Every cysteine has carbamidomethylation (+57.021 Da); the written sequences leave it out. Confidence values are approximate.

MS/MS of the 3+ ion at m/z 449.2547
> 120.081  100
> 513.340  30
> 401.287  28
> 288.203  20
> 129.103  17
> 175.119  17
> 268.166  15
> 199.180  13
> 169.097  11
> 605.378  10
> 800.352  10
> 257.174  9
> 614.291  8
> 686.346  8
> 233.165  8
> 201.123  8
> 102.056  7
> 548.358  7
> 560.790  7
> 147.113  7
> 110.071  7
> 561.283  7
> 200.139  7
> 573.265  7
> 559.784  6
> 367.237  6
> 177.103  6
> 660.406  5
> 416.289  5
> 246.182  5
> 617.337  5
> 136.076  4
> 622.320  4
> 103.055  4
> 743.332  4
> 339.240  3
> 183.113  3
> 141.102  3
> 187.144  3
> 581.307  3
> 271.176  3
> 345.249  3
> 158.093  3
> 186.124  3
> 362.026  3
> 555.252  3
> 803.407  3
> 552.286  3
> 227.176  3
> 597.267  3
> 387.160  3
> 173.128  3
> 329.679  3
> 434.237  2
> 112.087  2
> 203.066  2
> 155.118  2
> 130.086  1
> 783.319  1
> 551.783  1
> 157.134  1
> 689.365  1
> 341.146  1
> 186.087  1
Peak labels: 147.113 [y1+] | 246.182 [y2+] | 345.249 [y3+] | 173.128 [y3++] | 416.289 [y4+] | 513.340 [y5+] | 257.174 [y5++] | 660.406 [y6+] | 186.124 [b2+] | 573.265 [b6+] | 686.346 [b7+] | 129.103 [y1-H2O+] | 130.086 [y1-NH3+] | 169.097 [b2-NH3+] | 177.103 [b4-H2O++] | 555.252 [b6-H2O+] | 158.093 [int. NA-CO] | 186.087 [int. NA] | 203.066 [int. SD] | 268.166 [int. PAV] | 367.237 [int. PAVV] | 120.081 [immonium F]
Top hit: GKNASDLFPAVVK (0.99)
Mods: none; Elemental formula: C61H100N16O18; Monoisotopic mass: 1344.7402 Da
Further peaks fit a co-eluting peptide: NIRDDEGFIIR, charge 3, m/z 449.91; its peaks: 175.119 [y1+] | 288.203 [y2+] | 401.287 [y3+] | 548.358 [y4+] | 605.378 [y5+] | 614.291 [b5+] | 743.332 [b6+] | 800.352 [b7+]

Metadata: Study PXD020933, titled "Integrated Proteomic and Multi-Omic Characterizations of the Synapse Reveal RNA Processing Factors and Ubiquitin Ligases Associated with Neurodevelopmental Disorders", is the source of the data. Species listed for the study: Homo sapiens and Mus musculus. Experimental condition: strain: hiPSC-derived induced neurons; material: induced neurons; time: 3 weeks; extract: postsynaptic density fraction. The proteins had been digested by trypsin. Setup: Q Exactive, HCD.